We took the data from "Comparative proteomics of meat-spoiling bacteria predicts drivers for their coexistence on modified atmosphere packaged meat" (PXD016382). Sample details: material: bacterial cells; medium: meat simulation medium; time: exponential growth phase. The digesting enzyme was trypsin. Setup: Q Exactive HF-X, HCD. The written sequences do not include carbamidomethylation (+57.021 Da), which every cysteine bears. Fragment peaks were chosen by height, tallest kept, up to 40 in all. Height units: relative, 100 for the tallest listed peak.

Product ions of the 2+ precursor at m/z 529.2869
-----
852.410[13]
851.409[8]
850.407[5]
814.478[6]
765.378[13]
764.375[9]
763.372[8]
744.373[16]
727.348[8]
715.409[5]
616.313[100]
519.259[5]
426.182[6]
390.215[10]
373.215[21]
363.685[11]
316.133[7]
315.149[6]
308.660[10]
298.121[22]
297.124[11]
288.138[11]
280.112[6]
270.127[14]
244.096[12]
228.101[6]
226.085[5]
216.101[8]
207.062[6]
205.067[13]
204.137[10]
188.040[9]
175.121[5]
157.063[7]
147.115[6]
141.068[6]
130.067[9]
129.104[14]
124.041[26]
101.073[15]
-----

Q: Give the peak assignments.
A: {"147.115": "y1+", "373.215": "y3+", "715.409": "y6+", "814.478": "y7+", "244.096": "b2+", "129.104": "y1-H2O+", "226.085": "b2-H2O+", "216.101": "a2+", "101.073": "imm(Q)"}

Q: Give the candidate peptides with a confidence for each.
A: NEVQTIPEK
Confidence in the match: 99%
Probably co-isolated: EWQPESQR, 2+, precursor 530.25. Ions: y1+ 175.121, b2+ 316.133, y3+ 390.215, y4+ 519.259, y5+ 616.313, y6+ 744.373